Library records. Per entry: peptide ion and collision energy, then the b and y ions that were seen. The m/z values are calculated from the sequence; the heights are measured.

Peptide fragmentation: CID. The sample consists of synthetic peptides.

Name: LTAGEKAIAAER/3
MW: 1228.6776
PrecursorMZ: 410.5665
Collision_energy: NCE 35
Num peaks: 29
175.12 1 y1
188.10 2 y3²⁺
215.14 17 b2
223.62 3 y4²⁺
280.16 2 y5²⁺
286.18 1 b3
300.67 1 b6²⁺
304.16 2 y2
315.68 1 y6²⁺
336.19 1 b7²⁺
343.20 1 b4
375.20 7 y3
379.73 1 y7²⁺
392.73 7 b8²⁺
428.25 2 b9²⁺
444.25 1 y8²⁺
446.24 15 y4
463.77 1 b10²⁺
472.76 16 y9²⁺
508.28 100 y10²⁺
528.29 1 b11²⁺
558.80 18 y11²⁺
559.32 10 y5
600.34 1 b6
630.36 1 y6
671.37 3 b7
758.45 1 y7
784.46 1 b8
855.49 1 b9

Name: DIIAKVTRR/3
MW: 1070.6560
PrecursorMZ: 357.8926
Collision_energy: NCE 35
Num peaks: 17
166.11 1 y2²⁺
175.12 1 y1
216.64 1 y3²⁺
229.12 8 b2
266.17 1 y4²⁺
271.17 1 b5²⁺
320.71 1 b6²⁺
330.22 2 y5²⁺
342.20 3 b3
365.74 14 y6²⁺
422.28 100 y7²⁺
432.27 1 y3
449.28 1 b8²⁺
478.82 1 y8²⁺
531.34 1 y4
541.33 1 b5
640.40 1 b6

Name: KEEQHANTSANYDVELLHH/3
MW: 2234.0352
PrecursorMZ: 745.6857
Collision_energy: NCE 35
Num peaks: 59
258.13 4 b4²⁺
258.14 4 b2
260.16 1 y4²⁺
293.14 7 y2
324.68 1 y5²⁺
326.66 3 b5²⁺
362.17 2 b6²⁺
374.21 4 y6²⁺
387.19 3 b3
406.22 10 y3
419.20 8 b7²⁺
431.72 2 y7²⁺
469.72 10 b8²⁺
513.24 19 b9²⁺
513.26 19 y8²⁺
515.25 3 b4
519.30 24 y4
548.75 23 b10²⁺
570.28 12 y9²⁺
605.78 37 b11²⁺
605.80 37 y10²⁺
648.35 46 y5
649.31 18 y11²⁺
652.30 20 b5
687.31 76 b12²⁺
699.84 11 y12²⁺
723.34 19 b6
744.82 1 b13²⁺
747.41 3 y6
756.86 4 y13²⁺
792.38 13 y14²⁺
794.36 43 b14²⁺
837.38 10 b7
858.88 38 b15²⁺
860.91 20 y15²⁺
862.44 84 y7
915.42 37 b16²⁺
924.93 4 y16²⁺
938.43 8 b8
971.96 51 b17²⁺
989.46 10 y17²⁺
1025.46 47 b9
1025.51 47 y8
1040.49 100 b18²⁺
1053.98 20 y18²⁺
1096.50 13 b10
1139.55 31 y9
1210.54 17 b11
1210.59 17 y10
1297.62 7 y11
1373.61 1 b12
1398.66 2 y12
1488.64 1 b13
1512.71 2 y13
1583.74 1 y14
1587.70 1 b14
1716.75 1 b15
1848.86 1 y16
1942.91 1 b17

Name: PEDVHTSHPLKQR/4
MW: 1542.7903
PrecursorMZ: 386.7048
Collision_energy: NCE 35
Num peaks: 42
152.09 1 y2²⁺
175.12 2 y1
182.12 1 y4³⁺
216.14 1 y3²⁺
227.10 3 b2
260.16 1 y6³⁺
272.68 1 y4²⁺
289.17 1 y7³⁺
289.63 8 b5²⁺
301.80 2 b8³⁺
303.18 5 y2
321.21 100 y5²⁺
322.85 2 y8³⁺
334.15 1 b9³⁺
340.16 15 b6²⁺
342.13 52 b3
368.54 21 y9³⁺
371.85 4 b10³⁺
389.74 2 y6²⁺
401.56 69 y10³⁺
431.27 24 y3
433.25 8 y7²⁺
439.91 10 y11³⁺
441.20 4 b4
452.20 13 b8²⁺
457.23 1 b12³⁺
482.92 10 y12³⁺
483.78 28 y8²⁺
500.73 1 b9²⁺
544.36 8 y4
552.31 2 y9²⁺
557.27 1 b10²⁺
578.26 1 b5
621.32 1 b11²⁺
641.41 6 y5
659.35 1 y11²⁺
679.30 2 b6
685.35 1 b12²⁺
766.34 1 b7
778.47 1 y6
865.50 1 y7
903.40 1 b8

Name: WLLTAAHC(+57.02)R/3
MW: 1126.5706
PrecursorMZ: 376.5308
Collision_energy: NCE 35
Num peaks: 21
168.08 1 y2²⁺
175.12 1 y1
236.61 3 y3²⁺
272.13 20 y4²⁺
300.17 15 b2
307.65 3 y5²⁺
335.15 2 y2
358.17 20 y6²⁺
397.22 1 b7²⁺
413.25 1 b3
414.71 100 y7²⁺
471.25 41 y8²⁺
472.21 6 y3
514.30 1 b4
543.25 1 y4
585.34 1 b5
614.28 1 y5
656.38 1 b6
715.33 2 y6
793.44 1 b7
828.41 1 y7